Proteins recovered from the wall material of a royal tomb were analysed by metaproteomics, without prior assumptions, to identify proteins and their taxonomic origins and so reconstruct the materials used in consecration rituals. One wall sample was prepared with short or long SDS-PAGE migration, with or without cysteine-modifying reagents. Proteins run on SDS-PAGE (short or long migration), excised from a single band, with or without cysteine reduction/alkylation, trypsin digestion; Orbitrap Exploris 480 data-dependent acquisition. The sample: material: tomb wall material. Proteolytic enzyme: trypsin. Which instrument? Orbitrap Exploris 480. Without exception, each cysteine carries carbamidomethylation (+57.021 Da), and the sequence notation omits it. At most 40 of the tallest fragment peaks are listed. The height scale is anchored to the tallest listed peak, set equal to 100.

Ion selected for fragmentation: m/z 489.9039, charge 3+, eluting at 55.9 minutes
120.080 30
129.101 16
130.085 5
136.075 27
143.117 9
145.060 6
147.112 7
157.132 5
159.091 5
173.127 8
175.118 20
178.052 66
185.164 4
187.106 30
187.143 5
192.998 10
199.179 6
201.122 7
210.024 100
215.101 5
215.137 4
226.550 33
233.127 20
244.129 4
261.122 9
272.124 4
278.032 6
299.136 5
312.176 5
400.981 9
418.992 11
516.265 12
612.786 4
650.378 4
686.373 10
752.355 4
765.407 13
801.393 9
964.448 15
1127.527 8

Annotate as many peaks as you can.
- 175.118: y1 +R
- 312.176: y2 +H
- 516.265: y4 +GF
- 686.373: y6 +GL
- 801.393: y7 +D
- 964.448: y8 +Y
- 1127.527: y9 +Y
- 612.786: y10^2+ +P
- 145.060: b2 +SG
- 244.129: b3 +V
- 120.080: imm(F)
- 136.075: imm(Y)

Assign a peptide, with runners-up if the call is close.
SGVPYYDGLGFHR (confidence 99%)